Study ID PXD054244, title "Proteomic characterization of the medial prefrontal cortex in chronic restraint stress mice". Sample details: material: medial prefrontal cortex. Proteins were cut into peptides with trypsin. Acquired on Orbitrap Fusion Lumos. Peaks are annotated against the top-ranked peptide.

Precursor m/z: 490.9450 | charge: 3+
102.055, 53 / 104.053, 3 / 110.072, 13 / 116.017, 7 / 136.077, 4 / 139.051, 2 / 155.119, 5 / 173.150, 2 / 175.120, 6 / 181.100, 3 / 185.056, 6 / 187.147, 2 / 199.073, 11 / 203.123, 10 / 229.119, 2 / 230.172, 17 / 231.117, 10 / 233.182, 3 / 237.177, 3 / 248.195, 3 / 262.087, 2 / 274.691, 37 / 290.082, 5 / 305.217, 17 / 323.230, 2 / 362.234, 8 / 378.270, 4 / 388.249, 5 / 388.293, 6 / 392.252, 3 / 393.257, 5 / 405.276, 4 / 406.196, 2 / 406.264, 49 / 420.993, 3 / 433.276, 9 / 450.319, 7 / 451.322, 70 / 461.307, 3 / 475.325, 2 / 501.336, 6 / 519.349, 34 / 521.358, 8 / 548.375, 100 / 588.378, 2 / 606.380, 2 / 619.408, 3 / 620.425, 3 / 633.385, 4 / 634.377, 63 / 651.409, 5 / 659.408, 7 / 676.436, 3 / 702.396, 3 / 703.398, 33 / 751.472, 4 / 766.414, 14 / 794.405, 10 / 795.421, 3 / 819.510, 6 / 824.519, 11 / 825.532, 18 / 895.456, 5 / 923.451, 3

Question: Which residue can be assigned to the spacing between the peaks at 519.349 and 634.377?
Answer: For a gap of 115.028, the match is aspartate (D), with residue mass 115.027.

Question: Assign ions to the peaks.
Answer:
451.322: y1
548.375: y2
274.691: y2^2
406.264: b1
519.349: b2
634.377: b3
794.405: b4
923.451: b5
659.408: y3-18
501.336: b2-18
378.270: a1
606.380: a3
766.414: a4
895.456: a5
229.119: int(LD)
262.087: int(C[+57.0215]E-28)
290.082: int(C[+57.0215]E)
102.055: immonium E
305.217: cleaved tag

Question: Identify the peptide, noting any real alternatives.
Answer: [+304.2071]-TLDC[+57.0215]EPK[+304.2071] 99%

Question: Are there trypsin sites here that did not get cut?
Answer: Missed sites: 0.

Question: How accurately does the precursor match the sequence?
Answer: Taking 490.9421 as the calculated m/z, the error equals +5.9 ppm.